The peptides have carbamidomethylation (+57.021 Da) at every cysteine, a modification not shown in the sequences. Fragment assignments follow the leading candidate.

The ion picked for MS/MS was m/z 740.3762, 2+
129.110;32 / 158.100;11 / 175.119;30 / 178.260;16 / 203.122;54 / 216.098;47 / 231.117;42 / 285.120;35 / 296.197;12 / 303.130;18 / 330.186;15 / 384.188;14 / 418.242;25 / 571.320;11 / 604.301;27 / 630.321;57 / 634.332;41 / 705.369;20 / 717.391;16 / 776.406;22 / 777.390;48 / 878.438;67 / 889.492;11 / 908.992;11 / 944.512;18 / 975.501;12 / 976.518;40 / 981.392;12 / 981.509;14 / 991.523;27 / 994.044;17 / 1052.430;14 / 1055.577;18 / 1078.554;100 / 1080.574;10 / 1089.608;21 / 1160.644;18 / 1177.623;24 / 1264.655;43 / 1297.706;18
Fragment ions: 175.119 (y(1)); 418.242 (y(4)); 630.321 (y(6)); 777.390 (y(7)); 878.438 (y(8)); 991.523 (y(9)); 1078.554 (y(10)); 1177.623 (y(11)); 1264.655 (y(12)); 216.098 (b(2)); 303.130 (b(3)); 285.120 (b(3)-H2O); 384.188 (b(4)-H2O)
Interpretation: SQSVSLTFPDGSVR
Probability correct: 99%
Mods: none
Precursor mass error: +0.9 ppm
Share of listed intensity explained: 49%
Bond coverage: 9 of 13
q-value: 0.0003

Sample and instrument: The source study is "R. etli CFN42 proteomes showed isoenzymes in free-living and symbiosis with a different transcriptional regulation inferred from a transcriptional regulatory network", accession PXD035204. This sample is of Rhizobium etli CFN 42 origin. The sample: strain: CFN42; material: free-living cells; setting: free-living culture; time: 6 h growth; medium: minimal medium with ammonium chloride and succinate. The digest was prepared with trypsin. Spectra were acquired by HCD fragmentation; the instrument was LTQ.